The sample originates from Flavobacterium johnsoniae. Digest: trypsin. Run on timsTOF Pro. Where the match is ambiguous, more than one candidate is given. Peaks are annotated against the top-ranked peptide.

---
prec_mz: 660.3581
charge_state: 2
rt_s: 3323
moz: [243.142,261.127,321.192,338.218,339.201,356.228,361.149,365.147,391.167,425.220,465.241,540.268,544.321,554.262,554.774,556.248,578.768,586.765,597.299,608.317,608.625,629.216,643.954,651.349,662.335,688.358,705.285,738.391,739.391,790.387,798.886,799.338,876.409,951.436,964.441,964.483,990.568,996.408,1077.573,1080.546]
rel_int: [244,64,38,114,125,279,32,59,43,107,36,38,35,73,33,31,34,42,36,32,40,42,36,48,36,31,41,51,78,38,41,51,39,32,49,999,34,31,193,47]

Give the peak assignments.
425.220 y_3 +FMK
554.262 y_4 +E
738.391 y_6 +AI
964.483 y_8 +PE
1077.573 y_9 +I
243.142 b_2 +NK
356.228 b_3 +I
261.127 y_2-NH3
338.218 b_3-H2O
339.201 b_3-NH3
651.349 precursor-H2O^2+
540.268 int(PEAIE)

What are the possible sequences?
1) NKIPEAIEFMK	almost certain

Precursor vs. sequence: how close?
With a calculated m/z of 660.3550, the error comes to +4.6 ppm.

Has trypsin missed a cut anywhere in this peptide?
1 in total, after K2.

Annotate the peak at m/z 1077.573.
The peak at m/z 1077.573 is assigned to y_9, which represents the last 9 residues (IPEAIEFMK), charge 1+.

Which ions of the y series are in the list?
y3, y4, y6, y8 and y9.